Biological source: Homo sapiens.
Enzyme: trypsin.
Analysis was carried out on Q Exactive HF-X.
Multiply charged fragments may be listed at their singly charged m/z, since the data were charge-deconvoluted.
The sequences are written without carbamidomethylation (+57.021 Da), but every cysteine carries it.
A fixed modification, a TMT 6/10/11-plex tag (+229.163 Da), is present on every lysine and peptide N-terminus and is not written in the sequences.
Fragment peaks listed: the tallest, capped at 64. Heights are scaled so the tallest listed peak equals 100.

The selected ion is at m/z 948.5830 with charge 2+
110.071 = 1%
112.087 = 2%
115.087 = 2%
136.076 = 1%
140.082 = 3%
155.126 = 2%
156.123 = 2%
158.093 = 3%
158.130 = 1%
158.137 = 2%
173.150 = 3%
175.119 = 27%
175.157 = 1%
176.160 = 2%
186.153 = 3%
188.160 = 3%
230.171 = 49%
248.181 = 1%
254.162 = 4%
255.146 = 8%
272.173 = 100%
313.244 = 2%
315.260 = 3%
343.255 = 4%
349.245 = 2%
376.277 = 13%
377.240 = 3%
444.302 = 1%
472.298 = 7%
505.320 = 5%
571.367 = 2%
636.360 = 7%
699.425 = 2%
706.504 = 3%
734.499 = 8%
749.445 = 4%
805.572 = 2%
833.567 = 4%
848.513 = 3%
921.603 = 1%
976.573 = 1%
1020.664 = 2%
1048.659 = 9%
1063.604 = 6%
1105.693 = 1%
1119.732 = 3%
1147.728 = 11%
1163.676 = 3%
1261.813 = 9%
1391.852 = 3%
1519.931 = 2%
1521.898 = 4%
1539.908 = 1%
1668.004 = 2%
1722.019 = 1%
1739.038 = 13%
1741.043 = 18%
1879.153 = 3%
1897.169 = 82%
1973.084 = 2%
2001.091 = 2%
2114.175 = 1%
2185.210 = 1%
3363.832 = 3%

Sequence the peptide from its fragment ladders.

Converting the precursor at m/z 948.5830 (2+) to neutral mass gives 1895.151 Da.

Beginning at water plus a proton (19.018), read the y ions from the C-terminus:
y1 376.277: +357.259 = K(+229.16)
y2 505.320: +129.043 = E
y3 636.360: +131.040 = M
y4 749.445: +113.085 = L/I
y5 848.513: +99.068 = V
y6 976.573: +128.060 = Q
y7 1063.604: +87.031 = S
y9 1519.931: +456.327 = a gap that fits K(+229.16) + V (order open)
From the last y ion to the whole peptide (MH+): 376.23 = F with the terminal +229.16

Series: b; read from: N-terminus; start: a proton (1.007):
b1 377.240: +376.233 = F with the terminal +229.16
b2 734.499: +357.259 = K(+229.16)
b3 833.567: +99.068 = V
b5 1048.659: +215.092 = a gap that fits N + T, or Q + S (order open)
b6 1147.728: +99.069 = V
b8 1391.852: +244.124 = a gap that fits F + P, or L/I + M (order open)
From the final b ion to the full peptide (MH+, water subtracted): 486.30 = a gap that fits E + K(+229.16) (order open)

Matched to FKVSQVIMEK, 1895.152 Da calc. Note that the steps do not separate L from I.

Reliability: firm, 99%
Explained peaks:
| m/z | ion |
|---|---|
| 230.171 | whole tag |
| 376.277 | y1 |
| 1147.728 | b6 |
| 1048.659 | b5 |
| 734.499 | b2 |
| 636.360 | y3 |
| 1063.604 | y7 |
| 505.320 | y2 |
| 833.567 | b3 |
| 749.445 | y4 |
| 377.240 | b1 |
| 1119.732 | a6 |
| 1391.852 | b8 |
| 706.504 | a2 |
| 848.513 | y5 |
| 1020.664 | a5 |
| 805.572 | a3 |
| 1519.931 | y9 |
| 349.245 | a1 |
| 976.573 | y6 |